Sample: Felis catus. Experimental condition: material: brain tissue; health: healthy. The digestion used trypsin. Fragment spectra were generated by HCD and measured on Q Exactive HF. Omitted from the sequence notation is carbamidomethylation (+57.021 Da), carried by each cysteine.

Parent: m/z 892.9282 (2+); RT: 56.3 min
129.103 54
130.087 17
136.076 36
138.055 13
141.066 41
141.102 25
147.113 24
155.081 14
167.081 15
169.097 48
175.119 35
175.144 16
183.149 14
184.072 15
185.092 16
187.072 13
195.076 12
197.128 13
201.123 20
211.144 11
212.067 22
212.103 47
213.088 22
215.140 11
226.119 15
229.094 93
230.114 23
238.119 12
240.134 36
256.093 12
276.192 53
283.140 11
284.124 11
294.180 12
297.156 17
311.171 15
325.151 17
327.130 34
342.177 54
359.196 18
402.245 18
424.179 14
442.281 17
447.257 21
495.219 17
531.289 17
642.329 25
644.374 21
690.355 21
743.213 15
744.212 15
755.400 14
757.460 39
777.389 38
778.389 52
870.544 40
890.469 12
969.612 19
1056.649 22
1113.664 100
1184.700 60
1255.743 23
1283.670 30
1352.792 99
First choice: NNLCPSGSTVISNFFK (highly likely)
Mods: only the fixed ones; Theoretical neutral mass: 1783.8563 Da; Precursor error: -8.1 ppm; Bond coverage: 7 of 15; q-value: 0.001; Protein's organism: Felis catus; Observed mass: 1783.842 Da; Order not fixed by the main ion series: P5-V10, S12-F14
Peak identities: y1-H2O = 129.103 | y1-NH3 = 130.087 | y1 = 147.113 | b2-NH3 = 212.067 | b2 = 229.094 | y2 = 294.180 | b3-NH3 = 325.151 | b3 = 342.177 | y5 = 642.329 | y6 = 755.400 | y12 = 1283.670